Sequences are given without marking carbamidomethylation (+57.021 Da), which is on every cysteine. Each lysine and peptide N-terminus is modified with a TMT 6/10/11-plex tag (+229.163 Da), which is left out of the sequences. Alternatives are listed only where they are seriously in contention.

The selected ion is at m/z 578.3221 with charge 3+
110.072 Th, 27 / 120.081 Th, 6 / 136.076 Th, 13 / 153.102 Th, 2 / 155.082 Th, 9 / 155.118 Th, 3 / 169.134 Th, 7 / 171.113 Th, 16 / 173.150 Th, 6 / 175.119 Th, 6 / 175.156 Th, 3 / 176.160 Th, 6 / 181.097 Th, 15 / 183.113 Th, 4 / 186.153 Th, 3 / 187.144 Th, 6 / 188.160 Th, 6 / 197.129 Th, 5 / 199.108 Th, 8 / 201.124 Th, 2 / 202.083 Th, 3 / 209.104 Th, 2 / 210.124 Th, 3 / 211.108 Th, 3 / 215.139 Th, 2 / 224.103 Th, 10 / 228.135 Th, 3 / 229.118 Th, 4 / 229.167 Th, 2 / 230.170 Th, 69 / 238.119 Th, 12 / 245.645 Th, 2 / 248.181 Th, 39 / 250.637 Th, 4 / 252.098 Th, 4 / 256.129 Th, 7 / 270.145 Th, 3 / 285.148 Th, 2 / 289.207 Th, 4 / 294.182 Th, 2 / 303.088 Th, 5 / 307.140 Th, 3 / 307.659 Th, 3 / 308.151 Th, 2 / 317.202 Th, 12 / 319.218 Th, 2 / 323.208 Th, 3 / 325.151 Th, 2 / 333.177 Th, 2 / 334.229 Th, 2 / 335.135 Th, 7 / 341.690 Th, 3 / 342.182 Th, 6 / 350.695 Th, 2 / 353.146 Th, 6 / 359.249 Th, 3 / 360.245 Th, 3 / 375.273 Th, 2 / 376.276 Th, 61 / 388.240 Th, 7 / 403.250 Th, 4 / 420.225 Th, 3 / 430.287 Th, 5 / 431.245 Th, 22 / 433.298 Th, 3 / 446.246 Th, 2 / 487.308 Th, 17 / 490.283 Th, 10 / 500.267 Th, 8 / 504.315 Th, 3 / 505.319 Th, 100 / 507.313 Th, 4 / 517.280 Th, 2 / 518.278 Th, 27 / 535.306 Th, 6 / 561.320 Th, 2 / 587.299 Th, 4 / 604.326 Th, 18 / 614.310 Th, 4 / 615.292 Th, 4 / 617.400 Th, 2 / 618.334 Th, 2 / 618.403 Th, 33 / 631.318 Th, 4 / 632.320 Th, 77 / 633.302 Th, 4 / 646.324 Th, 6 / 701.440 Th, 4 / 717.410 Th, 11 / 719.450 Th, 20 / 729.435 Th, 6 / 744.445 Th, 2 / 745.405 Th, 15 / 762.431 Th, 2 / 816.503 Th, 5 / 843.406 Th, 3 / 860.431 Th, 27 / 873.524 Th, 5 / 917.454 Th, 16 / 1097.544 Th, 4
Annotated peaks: 376.276 y1 +K | 505.319 y2 +E | 618.403 y3 +I | 719.450 y4 +T | 816.503 y5 +P | 873.524 y6 +G | 317.202 b1 +S | 431.245 b2 +N | 518.278 b3 +S | 632.320 b4 +N | 745.405 b5 +I | 860.431 b6 +D | 917.454 b7 +G | 359.249 y1-17 | 487.308 y2-18 | 701.440 y4-18 | 500.267 b3-18 | 614.310 b4-18 | 615.292 b4-17 | 843.406 b6-17 | 1097.544 b9-18 | 289.207 a1 | 403.250 a2 | 490.283 a3 | 604.326 a4 | 717.410 a5 | 155.082 GP internal | 171.113 PT-28 internal | 181.097 PT-18 internal | 187.144 TI-28 internal | 197.129 TI-18 internal | 199.108 PT internal | 201.124 ID-28 internal | 202.083 NS internal | 215.139 TI internal | 228.135 NI internal | 229.118 ID internal | 238.119 GPT-18 internal | 256.129 GPT internal | 230.170 cleaved tag
Candidate peptides:
1. SNSNIDGPTIEK [very strong]
Modified residues: only the fixed ones
Theoretical neutral mass: 1731.9409 Da
Source protein: Protein FAM136A (PF3D7_0213700, O96217)
Location: 110-121
Taxon: Plasmodium falciparum
Precursor neutral mass: 1731.944 Da

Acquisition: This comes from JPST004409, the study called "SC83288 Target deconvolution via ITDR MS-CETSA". The sample originates from Plasmodium falciparum. Live parasite cells treated with SC83288 dose series or DMSO, heat challenged, soluble proteins digested, TMT labelled (DMSO TMT131, highest dose TMT126), pooled, high-pH reversed-phase fractionated into 20 fractions, analysed on Q Exactive. Recorded for this sample: run type: fraction series; material: live cells; treatment: SC83288 dose series and vehicle (DMSO); thermal challenge temperature: 37 °C; TMT channels: 10-point SC83288 concentration range and DMSO; fraction: 8. Protein digestion was performed with trypsin. Spectra from Q Exactive, fragmentation method HCD.